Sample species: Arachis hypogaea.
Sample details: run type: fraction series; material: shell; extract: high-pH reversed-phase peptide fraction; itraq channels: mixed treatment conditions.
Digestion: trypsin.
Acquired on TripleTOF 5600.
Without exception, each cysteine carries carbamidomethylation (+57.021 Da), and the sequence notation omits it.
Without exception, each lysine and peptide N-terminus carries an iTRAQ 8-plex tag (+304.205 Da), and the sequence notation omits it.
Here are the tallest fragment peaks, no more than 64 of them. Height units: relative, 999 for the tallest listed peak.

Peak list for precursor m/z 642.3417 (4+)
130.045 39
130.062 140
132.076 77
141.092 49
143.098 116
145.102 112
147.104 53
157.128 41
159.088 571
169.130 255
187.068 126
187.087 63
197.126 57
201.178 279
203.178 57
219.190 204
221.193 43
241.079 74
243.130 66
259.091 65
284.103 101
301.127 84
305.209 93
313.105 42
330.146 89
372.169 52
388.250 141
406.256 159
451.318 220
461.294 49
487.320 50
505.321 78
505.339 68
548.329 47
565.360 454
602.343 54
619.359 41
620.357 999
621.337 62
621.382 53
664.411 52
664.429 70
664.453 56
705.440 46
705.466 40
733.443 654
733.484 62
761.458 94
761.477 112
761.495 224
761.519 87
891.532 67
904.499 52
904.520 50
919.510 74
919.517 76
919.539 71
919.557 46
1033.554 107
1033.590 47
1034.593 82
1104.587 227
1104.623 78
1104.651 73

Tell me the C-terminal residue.
That is lysine (K).

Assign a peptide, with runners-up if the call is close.
TVDLWNALEEGSGEPVNK [near certain]

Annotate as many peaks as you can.
y1 (451.318); y2 (565.360); y3 (664.429); y4 (761.477); y7 (1034.593); b1 (406.256); b2 (505.321); b3 (620.357); b4 (733.443); b5 (919.517); b6 (1033.554); b7 (1104.587); y2-NH3 (548.329); b2-H2O (487.320); b3-H2O (602.343); a4 (705.440); int EE (259.091); int WN (301.127)

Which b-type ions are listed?
b1, b2, b3, b4, b5, b6 and b7.

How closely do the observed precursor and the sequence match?
Referenced to the computed m/z of 642.3457, the error is -6.2 ppm.